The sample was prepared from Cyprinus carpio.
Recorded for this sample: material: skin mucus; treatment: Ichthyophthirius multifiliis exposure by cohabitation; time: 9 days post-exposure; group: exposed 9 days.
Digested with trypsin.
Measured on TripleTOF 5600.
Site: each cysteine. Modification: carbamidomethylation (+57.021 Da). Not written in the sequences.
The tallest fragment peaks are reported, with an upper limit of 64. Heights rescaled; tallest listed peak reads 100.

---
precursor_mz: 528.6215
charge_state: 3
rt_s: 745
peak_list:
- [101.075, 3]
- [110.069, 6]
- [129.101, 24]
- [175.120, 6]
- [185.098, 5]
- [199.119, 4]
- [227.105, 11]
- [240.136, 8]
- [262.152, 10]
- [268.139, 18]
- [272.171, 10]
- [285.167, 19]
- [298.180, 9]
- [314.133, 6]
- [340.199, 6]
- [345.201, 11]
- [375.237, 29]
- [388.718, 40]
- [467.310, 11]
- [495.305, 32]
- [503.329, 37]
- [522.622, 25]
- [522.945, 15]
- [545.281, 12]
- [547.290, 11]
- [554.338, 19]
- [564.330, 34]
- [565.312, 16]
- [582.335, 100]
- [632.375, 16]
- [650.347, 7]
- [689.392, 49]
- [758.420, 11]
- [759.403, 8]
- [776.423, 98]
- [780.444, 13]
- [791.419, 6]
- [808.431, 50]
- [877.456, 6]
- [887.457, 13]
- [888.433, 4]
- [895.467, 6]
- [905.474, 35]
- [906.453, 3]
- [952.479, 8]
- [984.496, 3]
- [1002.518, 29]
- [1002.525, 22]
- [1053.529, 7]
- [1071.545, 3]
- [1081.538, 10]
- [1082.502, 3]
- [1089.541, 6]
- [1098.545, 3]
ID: QRPISPESGEKLSR
Match confidence: firm
Calculated mass: 1582.8427 Da
Precursor mass error: -0.0 ppm
Intensity explained: 87%
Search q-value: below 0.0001
Source protein: Cell division control protein 42 homolog (cdc42l, A0A8C2D9F5)
Position in protein: 134-147
Measured neutral mass: 1582.843 Da
Residues whose order the peaks leave open: Q1-R2, P3-I4
Fragment matches: 175.120 y1; 227.105 internal PE; 262.152 y2; 268.139 b2-NH3; 285.167 b2; 314.133 internal SPE; 340.199 b6++; 345.201 y6++; 375.237 y3; 388.718 y7++; 467.310 a4; 495.305 b4; 503.329 y4; 522.622 p-H2O+++; 522.945 p-NH3+++; 545.281 y10++; 554.338 a5; 564.330 b5-H2O; 565.312 b5-NH3; 582.335 b5; 632.375 y5; 650.347 y12++; 689.392 y6; 758.420 y7-H2O; 759.403 y7-NH3; 776.423 y7; 791.419 b7-NH3; 808.431 b7; 877.456 b8-H2O; 887.457 y8-H2O; 888.433 y8-NH3; 895.467 b8; 905.474 y8; 952.479 b9; 984.496 y9-H2O; 1002.518 y9; 1053.529 a10; 1071.545 y10-H2O; 1081.538 b10; 1089.541 y10